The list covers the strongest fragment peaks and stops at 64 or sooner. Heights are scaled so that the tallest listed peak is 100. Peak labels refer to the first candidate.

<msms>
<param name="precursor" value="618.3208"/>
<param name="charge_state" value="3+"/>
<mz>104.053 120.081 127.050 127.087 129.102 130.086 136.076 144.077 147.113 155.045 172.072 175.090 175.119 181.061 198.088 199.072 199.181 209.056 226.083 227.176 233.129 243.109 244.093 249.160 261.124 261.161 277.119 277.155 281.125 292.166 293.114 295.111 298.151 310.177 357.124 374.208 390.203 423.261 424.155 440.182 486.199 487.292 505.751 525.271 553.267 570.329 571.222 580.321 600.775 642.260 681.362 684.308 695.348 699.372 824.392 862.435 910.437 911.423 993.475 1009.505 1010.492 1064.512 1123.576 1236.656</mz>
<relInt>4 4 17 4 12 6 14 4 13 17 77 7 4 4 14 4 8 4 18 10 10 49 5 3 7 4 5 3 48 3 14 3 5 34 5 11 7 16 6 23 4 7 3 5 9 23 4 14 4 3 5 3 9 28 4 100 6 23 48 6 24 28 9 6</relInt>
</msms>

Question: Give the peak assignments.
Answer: 175.119 y1; 580.321 y5; 695.348 y6; 824.392 y7; 911.423 y8; 1010.492 y9; 505.751 y9²⁺; 1123.576 y10; 1236.656 y11; 244.093 b2; 226.083 b2-H2O; 486.199 b4-H2O; 374.208 int(PYL); 487.292 int(PYLL); 136.076 Imm-Y

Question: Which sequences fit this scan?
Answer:
1. ENPYLLIVSEN[Deamidated]GYGKR, 99%

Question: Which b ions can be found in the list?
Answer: b2.

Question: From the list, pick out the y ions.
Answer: y1, y5, y6, y7, y8, y9, y10 and y11.

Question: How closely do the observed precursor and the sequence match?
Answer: Since the calculated m/z is 618.3195, the error works out to +2.1 ppm.

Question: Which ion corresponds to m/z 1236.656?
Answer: Ion: y11. m/z: 1236.656. Corresponds to the last 11 residues (LIVSENGYGKR), charge 1+.